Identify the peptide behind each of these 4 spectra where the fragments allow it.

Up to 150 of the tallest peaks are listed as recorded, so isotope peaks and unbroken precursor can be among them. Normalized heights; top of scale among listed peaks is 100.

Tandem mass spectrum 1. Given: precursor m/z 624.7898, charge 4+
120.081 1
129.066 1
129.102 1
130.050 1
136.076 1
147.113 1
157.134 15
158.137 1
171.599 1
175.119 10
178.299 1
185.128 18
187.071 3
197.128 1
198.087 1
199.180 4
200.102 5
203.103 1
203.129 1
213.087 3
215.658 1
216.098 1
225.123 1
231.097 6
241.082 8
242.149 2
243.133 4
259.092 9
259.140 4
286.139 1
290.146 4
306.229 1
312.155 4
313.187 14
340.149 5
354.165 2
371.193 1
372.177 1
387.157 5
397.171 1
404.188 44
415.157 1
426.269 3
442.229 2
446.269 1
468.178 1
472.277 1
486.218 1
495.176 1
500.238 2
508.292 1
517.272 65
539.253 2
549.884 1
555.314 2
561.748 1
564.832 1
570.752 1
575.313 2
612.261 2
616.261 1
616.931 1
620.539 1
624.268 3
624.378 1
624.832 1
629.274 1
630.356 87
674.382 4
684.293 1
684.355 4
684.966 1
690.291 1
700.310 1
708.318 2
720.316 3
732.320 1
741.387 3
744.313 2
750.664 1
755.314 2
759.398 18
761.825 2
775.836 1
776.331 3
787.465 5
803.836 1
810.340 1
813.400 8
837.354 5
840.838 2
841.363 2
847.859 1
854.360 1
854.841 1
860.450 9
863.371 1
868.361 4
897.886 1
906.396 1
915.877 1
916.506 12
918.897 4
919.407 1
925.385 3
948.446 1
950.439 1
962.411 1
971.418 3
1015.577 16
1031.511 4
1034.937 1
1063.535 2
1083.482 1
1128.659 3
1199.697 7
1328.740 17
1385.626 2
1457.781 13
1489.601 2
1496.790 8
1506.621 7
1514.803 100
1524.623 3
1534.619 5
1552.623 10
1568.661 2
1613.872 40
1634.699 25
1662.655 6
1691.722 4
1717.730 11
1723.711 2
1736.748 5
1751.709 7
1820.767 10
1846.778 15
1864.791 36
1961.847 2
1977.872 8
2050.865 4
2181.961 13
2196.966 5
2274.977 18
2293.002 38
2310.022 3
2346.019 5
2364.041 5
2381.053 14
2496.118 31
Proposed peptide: IAQLEEELEEEQGNTELINDR + an aluminium ion in place of three protons (+23.958 Da) (site open) - high
Source protein: Myosin-9 (MYH9, P35579); Measured neutral mass: 2495.130 Da
Annotation: y5 at 630.356, y4 at 517.272, y3 at 404.188, parent at 2496.118, y6 at 759.398, b2 at 185.128, a2 at 157.134, b3 at 313.187, y1 at 175.119, y7 at 860.450, b7 at 837.354, b6 at 684.355, y2 at 290.146, y9 at 1031.511, y4^2 at 259.140, b4 at 426.269, y6-H2O at 741.387, y16^2 at 971.418, b17-H2O at 1961.847, b5 at 555.314, AQLE internal at 442.229, QLEE internal at 500.238, LEE-H2O internal at 354.165, y15-H2O^2 at 897.886, LEE internal at 372.177, y18-H2O^2 at 1083.482, b8 at 950.439, y16-H2O^2 at 962.411, QLE internal at 371.193, a2 isotope at 158.137

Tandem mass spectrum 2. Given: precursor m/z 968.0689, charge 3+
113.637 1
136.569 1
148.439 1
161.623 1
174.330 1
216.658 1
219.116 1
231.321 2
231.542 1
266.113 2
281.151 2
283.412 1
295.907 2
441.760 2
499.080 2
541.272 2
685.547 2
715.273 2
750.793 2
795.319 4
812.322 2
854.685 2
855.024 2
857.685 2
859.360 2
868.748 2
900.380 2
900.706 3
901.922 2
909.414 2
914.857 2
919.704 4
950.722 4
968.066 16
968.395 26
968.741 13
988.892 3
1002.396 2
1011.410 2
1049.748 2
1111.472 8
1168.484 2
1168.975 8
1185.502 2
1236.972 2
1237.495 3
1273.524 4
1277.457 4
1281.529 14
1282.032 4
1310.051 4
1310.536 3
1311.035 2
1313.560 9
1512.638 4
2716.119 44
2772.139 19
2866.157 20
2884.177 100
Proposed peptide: EGPGPEDTVQDNLGAAGAEEEQEEHQK + a calcium ion in place of two protons (+37.947 Da) (site open) - low
Measured neutral mass: 2901.185 Da
Annotation: y25 at 2716.119, parent^3 isotope at 968.395, parent^3 at 968.066, y23^2 at 1281.529, y11 at 1313.560, y14 at 1512.638, y24^2 at 1310.051, y23^2 isotope at 1282.032, b12 at 1277.457, y7-H2O at 909.414, y4 at 541.272, y21^2 at 1168.484, y9 at 1185.502, b3-H2O at 266.113

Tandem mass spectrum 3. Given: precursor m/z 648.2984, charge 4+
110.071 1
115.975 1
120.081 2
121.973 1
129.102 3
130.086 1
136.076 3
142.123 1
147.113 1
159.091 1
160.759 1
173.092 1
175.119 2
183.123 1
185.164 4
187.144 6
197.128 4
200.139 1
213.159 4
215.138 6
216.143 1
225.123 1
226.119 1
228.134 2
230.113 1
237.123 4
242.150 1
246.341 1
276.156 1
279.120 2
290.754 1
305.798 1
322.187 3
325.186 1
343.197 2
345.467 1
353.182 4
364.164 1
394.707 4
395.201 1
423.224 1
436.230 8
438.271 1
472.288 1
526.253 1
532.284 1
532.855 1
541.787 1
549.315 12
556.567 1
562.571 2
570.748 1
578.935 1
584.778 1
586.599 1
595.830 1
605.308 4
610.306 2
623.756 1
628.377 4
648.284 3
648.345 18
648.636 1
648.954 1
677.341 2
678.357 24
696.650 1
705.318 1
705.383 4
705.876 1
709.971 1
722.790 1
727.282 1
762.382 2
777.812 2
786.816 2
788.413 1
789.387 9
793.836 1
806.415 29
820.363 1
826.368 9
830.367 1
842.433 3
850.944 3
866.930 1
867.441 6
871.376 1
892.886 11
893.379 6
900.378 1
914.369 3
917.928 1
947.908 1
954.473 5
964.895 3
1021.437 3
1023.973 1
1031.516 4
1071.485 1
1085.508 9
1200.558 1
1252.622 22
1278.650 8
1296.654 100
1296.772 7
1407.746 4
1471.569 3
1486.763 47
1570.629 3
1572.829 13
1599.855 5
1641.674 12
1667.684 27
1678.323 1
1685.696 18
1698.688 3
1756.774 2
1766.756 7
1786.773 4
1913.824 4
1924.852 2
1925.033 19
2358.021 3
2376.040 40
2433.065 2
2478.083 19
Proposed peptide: ITSENPDEGFKPSSGTVQELNFR plus a calcium ion in place of two protons (+37.947 Da), site not determined - low
Measured neutral mass: 2589.164 Da
Annotation: y21 at 2376.040, y6 at 806.415, b16-H2O at 1667.684, y5 at 678.357, b16 at 1685.696, y4 at 549.315, b17^2 at 892.886, y22^3 at 826.368, y6-NH3 at 789.387, y3 at 436.230, b17-H2O at 1766.756, b2 at 215.138, a2 at 187.144, b2-H2O at 197.128, y6-H2O^2 at 394.707, b19^2 at 1021.437, y21-H2O at 2358.021, y2 at 322.187, y11-H2O^2 at 610.306, imm(F) at 120.081, y1 at 175.119, y6-NH3^2 at 395.201, b2 isotope at 216.143, b18-H2O^2 at 947.908, y9^2 at 532.284

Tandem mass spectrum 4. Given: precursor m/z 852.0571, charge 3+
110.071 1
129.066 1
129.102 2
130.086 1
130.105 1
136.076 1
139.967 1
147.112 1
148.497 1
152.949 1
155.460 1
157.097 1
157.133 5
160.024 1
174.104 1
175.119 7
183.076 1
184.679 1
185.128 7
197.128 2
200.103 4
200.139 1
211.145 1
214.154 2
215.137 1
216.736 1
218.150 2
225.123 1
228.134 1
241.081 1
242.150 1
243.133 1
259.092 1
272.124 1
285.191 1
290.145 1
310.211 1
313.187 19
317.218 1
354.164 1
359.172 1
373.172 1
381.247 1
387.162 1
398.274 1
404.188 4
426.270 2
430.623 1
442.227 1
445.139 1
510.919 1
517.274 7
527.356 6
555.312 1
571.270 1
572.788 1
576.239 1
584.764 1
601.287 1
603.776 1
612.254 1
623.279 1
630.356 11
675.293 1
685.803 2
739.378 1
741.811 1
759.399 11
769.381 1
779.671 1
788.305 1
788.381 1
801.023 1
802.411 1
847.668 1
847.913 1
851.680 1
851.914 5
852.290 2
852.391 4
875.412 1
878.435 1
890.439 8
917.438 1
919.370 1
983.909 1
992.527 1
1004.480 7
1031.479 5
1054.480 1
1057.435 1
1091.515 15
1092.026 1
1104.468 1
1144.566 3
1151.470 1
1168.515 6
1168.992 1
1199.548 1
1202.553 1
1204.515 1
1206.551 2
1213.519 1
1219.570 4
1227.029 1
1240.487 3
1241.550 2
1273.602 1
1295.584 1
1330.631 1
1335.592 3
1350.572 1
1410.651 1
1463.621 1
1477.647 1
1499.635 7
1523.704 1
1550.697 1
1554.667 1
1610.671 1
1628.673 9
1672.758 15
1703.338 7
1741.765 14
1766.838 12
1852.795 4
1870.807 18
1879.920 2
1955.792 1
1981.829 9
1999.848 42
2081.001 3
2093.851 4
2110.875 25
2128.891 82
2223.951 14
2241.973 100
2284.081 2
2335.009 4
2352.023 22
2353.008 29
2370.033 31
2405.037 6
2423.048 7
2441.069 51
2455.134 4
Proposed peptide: IAQLEEELEEEQSNMELLNDR with a sodium ion in place of a proton (+21.982 Da) (unlocalised) - high
Source protein: Myosin-10 (MYH10, P35580); Measured neutral mass: 2553.149 Da
Annotation: y18 at 2241.973, y17 at 2128.891, y20 at 2441.069, y16 at 1999.848, y19 at 2370.033, y19-H2O isotope at 2353.008, y17-H2O at 2110.875, y19-H2O at 2352.023, b3 at 313.187, y15 at 1870.807, y9 at 1091.515, y18-H2O at 2223.951, y14 at 1741.765, y6 at 759.399, y5 at 630.356, y16-H2O at 1981.829, y13 at 1628.673, y7 at 890.439, y8 at 1004.480, y4 at 517.274, y12 at 1499.635, y1 at 175.119, y20-H2O at 2423.048, b2 at 185.128, a2 at 157.133, AQ internal at 200.103, y10 at 1219.570, y3 at 404.188, y15-H2O at 1852.795, b11 at 1335.592, b10 at 1206.551, b4 at 426.270, QL-CO internal at 214.154, LE internal at 243.133, QL internal at 242.150, y13-H2O at 1610.671, EE internal at 259.092, LN internal at 228.134, LN-CO internal at 200.139, AQLE internal at 442.227, LE-CO internal at 215.137, LE-H2O internal at 225.123, b5 at 555.312, EE-H2O internal at 241.081, a3 at 285.191, y10-NH3 at 1202.553, y2 at 290.145, y12-NH3^2 at 741.811, y3-NH3 at 387.162, a4 at 398.274, y10-H2O^2 at 601.287

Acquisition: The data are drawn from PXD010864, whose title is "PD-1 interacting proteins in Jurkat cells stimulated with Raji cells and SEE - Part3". The material is from Homo sapiens. The enzyme used for digestion was trypsin. Acquired on Orbitrap Fusion Lumos. Where isotope peaks gave a fragment's charge, it was converted to its singly charged m/z.